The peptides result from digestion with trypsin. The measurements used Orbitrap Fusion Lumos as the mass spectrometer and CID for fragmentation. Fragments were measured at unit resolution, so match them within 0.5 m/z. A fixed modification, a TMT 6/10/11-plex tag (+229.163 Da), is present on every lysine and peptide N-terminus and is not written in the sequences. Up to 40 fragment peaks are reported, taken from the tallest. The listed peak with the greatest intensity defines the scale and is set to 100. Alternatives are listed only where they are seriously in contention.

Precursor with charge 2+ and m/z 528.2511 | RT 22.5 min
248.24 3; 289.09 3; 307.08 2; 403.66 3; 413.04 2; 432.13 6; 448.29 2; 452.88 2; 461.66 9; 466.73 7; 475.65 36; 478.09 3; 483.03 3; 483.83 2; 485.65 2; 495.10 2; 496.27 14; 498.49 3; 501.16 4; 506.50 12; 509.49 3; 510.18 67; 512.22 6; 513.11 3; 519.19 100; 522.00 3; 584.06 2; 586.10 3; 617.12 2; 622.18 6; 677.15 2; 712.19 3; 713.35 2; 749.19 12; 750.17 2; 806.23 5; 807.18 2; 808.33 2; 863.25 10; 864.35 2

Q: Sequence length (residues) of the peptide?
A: 9 residues in total.

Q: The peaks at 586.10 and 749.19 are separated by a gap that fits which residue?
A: Delta = 163.09; match: tyrosine (Y) (residue mass 163.06).

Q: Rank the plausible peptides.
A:
1. NQGGYGGSS 99%

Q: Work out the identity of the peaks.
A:
- y4-H2O, 289.09
- a3, 501.16
- b3-NH3, 512.22
- b3-NH3 M+1, 513.11
- precursor-H2O 2+, 519.19
- b4, 586.10
- y8, 712.19
- y8 M+1, 713.35
- b5, 749.19
- b5 M+1, 750.17
- b6, 806.23
- b6 M+1, 807.18
- b7, 863.25
- b7 M+1, 864.35

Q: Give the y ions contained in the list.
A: y8.